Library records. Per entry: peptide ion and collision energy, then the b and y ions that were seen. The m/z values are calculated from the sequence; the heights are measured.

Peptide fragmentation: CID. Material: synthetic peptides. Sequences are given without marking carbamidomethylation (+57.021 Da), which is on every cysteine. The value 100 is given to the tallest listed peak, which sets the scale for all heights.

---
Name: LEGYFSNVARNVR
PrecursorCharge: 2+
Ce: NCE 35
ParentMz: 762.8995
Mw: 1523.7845
mz: [243.134,274.187,300.155,388.230,414.744,458.260,463.219,531.794,544.331,569.288,610.287,613.325,615.369,626.309,641.836,675.844,697.319,706.357,714.437,811.362,828.480,910.430,915.512,981.468,1062.580,1137.569,1225.644,1251.612,1282.665,1350.680]
I: [2,1,2,3,1,1,1,3,1,1,1,2,1,1,100,1,4,2,1,6,1,1,1,1,1,2,1,2,1,6]
assignment: ["b2","y2","b3","y3","y7++","y8++","b4","y9++","y4","b10++","b5","y10++","y5","b11++","y11++","b12++","b6","y12++","y6","b7","y7","b8","y8","b9","y9","b10","y10","b11","y11","b12"]

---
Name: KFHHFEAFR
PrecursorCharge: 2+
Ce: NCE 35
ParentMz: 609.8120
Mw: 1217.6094
mz: [175.119,276.171,322.187,335.171,349.182,393.224,403.701,413.230,449.222,472.230,522.267,545.765,550.288,669.336,697.357,806.394,826.399,897.437,943.453,1044.505,1090.522]
I: [4,9,5,1,3,15,20,14,2,100,18,69,26,47,4,90,13,2,41,8,12]
assignment: ["y1","b2","y2","y5++","b5++","y3","y6++","b3","b7++","y7++","y4","y8++","b4","y5","b5","y6","b6","b7","y7","b8","y8"]

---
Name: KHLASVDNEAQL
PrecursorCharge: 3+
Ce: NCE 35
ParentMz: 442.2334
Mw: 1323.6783
mz: [132.102,190.126,260.160,266.161,269.161,318.695,331.198,376.208,379.245,433.230,450.282,460.240,497.751,533.270,537.314,574.283,597.299,636.383,689.310,751.410,788.378,865.453,875.411,1065.532]
I: [4,1,3,1,1,3,1,7,2,30,1,1,5,22,1,5,100,2,1,5,1,1,1,1]
assignment: ["y1","b3++","y2","b2","b5++","b6++","y3","b7++","b3","b8++","b4","y4","b9++","b10++","b5","y5","b11++","b6","y6","b7","y7","b8","y8","b10"]

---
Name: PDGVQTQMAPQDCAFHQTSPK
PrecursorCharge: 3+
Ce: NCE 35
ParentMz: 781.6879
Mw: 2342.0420
mz: [244.166,270.108,280.656,331.198,349.185,369.177,422.719,432.245,458.238,497.235,538.253,560.304,595.767,598.283,697.363,708.322,726.342,743.841,809.361,844.431,857.382,873.390,892.380,915.468,923.914,928.419,956.409,987.943,1006.933,1025.472,1037.478,1050.449,1065.988,1075.499,1123.502,1153.531,1190.526,1268.558,1318.584,1415.637,1486.674,1499.625,1617.715,1646.694]
I: [4,7,1,4,4,11,2,4,2,12,11,11,8,3,14,100,10,46,26,13,10,12,3,13,66,23,5,50,6,1,5,4,14,14,16,3,7,4,2,13,2,1,1,1]
assignment: ["y2","b3","y5++","y3","y6++","b4","y7++","y4","y8++","b5","y9++","y5","y10++","b6","y6","y12++","b7","y13++","y14++","y7","b8","y15++","b16++","y8","y16++","b9","b17++","y17++","b18++","b10","y18++","b19++","y19++","y9","y20++","b11","y10","b12","y11","y12","y13","b14","y14","b15"]

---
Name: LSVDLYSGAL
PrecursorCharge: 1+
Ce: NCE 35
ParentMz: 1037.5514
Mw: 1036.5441
mz: [300.192,347.193,415.219,510.256,528.303,623.340,691.366,738.367,778.398,835.420,837.435,906.457,924.467]
I: [1,2,3,19,4,5,16,4,10,9,6,100,17]
assignment: ["b3","y4","b4","y5","b5","y6","b6","y7","b7","b8","y8","b9","y9"]

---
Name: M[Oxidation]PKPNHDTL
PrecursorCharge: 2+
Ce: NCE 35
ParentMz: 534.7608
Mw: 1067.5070
mz: [233.150,243.121,245.095,292.647,300.143,348.177,361.176,373.190,412.717,418.690,461.243,469.213,470.243,485.235,584.286,599.278,696.331,721.345,824.426,836.372,921.479,937.420]
I: [9,1,5,1,1,5,7,6,17,77,4,100,3,8,4,1,22,9,11,11,1,1]
assignment: ["y2","y4++","b2","b5++","y5++","y3","b6++","b3","y7++","b7++","y8++","b8++","b4","y4","b5","y5","y6","b6","y7","b7","y8","b8"]

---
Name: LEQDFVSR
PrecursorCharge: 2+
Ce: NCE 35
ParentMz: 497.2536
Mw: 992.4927
mz: [175.119,243.134,254.648,262.151,312.161,361.219,371.193,376.190,440.712,486.219,508.288,623.315,633.288,732.356,751.373,819.388,880.416]
I: [2,31,1,16,1,13,9,19,4,6,12,29,5,6,100,1,5]
assignment: ["y1","b2","y4++","y2","y5++","y3","b3","y6++","y7++","b4","y4","y5","b5","b6","y6","b7","y7"]

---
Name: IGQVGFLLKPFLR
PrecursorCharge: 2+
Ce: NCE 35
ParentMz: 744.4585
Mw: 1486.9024
mz: [288.203,299.171,387.255,398.240,435.271,443.797,455.261,478.800,517.331,527.326,532.324,545.842,595.376,600.861,602.330,657.403,659.406,660.419,687.916,715.414,773.503,828.498,886.587,956.593,1033.656,1053.646,1090.677,1189.746,1200.714,1313.798,1317.804,1374.826]
I: [2,12,3,4,2,2,2,1,4,1,100,10,29,4,8,1,13,61,26,20,57,16,47,8,24,1,71,15,2,5,1,1]
assignment: ["y2","b3","y6++","b4","y3","y7++","b5","b9++","y8++","b10++","y4","y9++","y10++","b11++","b6","b12++","y11++","y5","y12++","b7","y6","b8","y7","b9","y8","b10","y9","y10","b11","b12","y11","y12"]

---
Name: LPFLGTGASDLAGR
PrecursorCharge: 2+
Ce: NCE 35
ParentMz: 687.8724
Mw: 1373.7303
mz: [211.144,232.140,303.178,345.182,358.213,416.262,424.217,471.297,509.270,528.318,531.289,582.804,618.321,629.366,631.330,689.358,746.379,757.424,844.456,847.427,904.448,959.483,1017.532,1072.567,1143.604,1164.601,1200.626,1261.654]
I: [2,3,3,1,30,22,1,16,1,7,6,13,17,8,68,1,40,4,1,30,100,11,38,1,3,21,1,1]
assignment: ["b2","y2","y3","y7++","b3","y4","y9++","b4","y11++","b5","y5","y12++","y6","b6","y13++","y7","y8","b8","b9","y9","y10","b10","y11","b11","b12","y12","b13","y13"]